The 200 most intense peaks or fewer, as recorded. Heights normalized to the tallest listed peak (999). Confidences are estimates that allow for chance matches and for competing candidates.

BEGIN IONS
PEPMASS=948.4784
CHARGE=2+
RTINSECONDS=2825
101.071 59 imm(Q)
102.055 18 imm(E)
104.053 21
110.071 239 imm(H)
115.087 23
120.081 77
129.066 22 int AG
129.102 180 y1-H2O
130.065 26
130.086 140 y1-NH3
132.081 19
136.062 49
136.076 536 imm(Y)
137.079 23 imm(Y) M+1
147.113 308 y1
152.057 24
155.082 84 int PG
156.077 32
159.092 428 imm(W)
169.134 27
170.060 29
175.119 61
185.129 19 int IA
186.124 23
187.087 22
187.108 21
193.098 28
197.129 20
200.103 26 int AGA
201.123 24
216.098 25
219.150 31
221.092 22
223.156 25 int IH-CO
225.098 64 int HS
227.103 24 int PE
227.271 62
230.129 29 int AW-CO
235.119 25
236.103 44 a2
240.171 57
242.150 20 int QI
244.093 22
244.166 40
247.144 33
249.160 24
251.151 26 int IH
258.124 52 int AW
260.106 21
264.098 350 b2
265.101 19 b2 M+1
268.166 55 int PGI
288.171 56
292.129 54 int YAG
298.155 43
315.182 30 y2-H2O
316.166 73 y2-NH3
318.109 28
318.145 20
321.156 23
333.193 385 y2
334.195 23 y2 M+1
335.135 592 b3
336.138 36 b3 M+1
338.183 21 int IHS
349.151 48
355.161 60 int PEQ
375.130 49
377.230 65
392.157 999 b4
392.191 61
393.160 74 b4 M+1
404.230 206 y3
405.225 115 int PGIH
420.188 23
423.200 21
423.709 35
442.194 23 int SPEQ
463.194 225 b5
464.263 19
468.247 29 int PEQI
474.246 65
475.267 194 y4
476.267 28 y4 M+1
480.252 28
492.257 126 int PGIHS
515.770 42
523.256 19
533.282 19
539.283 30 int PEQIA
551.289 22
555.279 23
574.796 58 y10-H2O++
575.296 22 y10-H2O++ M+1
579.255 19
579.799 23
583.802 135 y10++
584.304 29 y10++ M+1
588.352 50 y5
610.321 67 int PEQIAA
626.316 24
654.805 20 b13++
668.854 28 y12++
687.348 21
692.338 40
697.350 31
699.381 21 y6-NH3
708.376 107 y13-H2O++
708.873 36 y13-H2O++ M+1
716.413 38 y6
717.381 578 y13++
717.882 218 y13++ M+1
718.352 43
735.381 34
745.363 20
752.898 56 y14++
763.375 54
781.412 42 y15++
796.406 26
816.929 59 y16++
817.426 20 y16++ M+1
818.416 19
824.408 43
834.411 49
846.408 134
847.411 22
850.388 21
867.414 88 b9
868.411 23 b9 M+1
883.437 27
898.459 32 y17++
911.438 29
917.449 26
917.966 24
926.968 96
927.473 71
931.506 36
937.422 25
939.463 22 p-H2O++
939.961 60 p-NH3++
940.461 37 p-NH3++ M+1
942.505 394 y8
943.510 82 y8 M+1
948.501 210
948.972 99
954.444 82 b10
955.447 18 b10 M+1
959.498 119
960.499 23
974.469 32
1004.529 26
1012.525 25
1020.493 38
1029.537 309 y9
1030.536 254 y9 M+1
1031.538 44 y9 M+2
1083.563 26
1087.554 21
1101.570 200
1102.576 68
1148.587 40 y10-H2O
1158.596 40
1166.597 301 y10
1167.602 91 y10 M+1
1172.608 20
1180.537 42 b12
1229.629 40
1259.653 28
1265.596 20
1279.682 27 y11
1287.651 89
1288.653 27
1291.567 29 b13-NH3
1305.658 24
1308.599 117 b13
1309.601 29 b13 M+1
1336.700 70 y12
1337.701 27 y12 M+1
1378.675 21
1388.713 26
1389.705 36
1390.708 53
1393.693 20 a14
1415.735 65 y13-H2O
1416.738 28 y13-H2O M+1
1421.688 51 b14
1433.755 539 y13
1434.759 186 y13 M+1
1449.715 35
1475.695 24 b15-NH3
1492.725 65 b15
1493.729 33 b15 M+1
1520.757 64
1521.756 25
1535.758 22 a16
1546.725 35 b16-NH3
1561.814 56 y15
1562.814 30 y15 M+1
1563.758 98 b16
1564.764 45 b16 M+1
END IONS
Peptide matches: {"[+43.0058]-GYAGAPGIHSPEQIAAWK": 0.55, "[+43.0058]-GYAGAPGLHSPEQIAAWK": 0.30}
Leucine and isoleucine cannot be told apart here.
Observed mass: 1894.942 Da

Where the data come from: Enzyme used for proteolysis: trypsin. The peptide ions were fragmented by HCD.